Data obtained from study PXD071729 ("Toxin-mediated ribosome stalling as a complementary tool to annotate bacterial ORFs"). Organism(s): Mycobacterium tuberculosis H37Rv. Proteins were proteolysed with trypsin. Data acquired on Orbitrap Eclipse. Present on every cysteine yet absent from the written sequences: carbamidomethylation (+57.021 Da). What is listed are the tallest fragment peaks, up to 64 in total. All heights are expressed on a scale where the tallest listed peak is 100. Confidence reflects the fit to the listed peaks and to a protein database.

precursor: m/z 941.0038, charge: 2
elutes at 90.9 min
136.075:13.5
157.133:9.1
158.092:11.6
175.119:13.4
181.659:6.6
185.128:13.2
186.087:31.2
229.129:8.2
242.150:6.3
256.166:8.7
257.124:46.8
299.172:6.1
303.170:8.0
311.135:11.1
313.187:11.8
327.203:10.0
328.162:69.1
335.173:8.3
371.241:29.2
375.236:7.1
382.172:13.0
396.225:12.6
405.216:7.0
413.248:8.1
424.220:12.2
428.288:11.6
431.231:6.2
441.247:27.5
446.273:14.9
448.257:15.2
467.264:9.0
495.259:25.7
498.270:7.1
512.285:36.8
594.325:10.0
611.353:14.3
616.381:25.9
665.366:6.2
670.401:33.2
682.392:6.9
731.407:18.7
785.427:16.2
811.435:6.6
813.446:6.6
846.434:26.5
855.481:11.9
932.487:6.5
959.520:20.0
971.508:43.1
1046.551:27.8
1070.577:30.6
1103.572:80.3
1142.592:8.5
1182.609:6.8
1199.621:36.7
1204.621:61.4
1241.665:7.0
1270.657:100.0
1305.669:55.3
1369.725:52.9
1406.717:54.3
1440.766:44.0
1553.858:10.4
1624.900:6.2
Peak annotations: 175.119 y(1) +R, 371.241 y(3) +PV, 670.401 y(6) +NGK, 785.427 y(7) +D, 971.508 y(8) +W, 1070.577 y(9) +V, 1199.621 y(10) +E, 1270.657 y(11) +A, 1369.725 y(12) +V, 1440.766 y(13) +A, 1553.858 y(14) +L, 1624.900 y(15) +A, 186.087 b(2) +NA, 257.124 b(3) +A, 328.162 b(4) +A, 441.247 b(5) +L, 512.285 b(6) +A, 611.353 b(7) +V, 682.392 b(8) +A, 811.435 b(9) +E, 311.135 b(4)-NH3, 424.220 b(5)-NH3, 495.259 b(6)-NH3, 594.325 b(7)-NH3, 665.366 b(8)-NH3, 158.092 a(2), 229.129 a(3), 932.487 parent-NH3++, 242.150 int AVA, 327.203 int AAAL
Putative peptide: NAAALAVAEVWDNGKPVR (secure, 99%)
Chemical formula: C83H133N25O25
Calculated monoisotopic mass: 1879.9904 Da
Share of listed intensity explained: 56%
Observed mass: 1879.993 Da
Another precursor seems to contribute: LAAGYTTTGSIDDAVASLR/2 at m/z 941.48, with 185.128 b(2), 256.166 b(3), 313.187 b(4), 375.236 y(3), 446.273 y(4), 616.381 y(6), 731.407 y(7), 846.434 y(8), 959.520 y(9), 1046.551 y(10), 1103.572 y(11), 1204.621 y(12), 1305.669 y(13), 1406.717 y(14)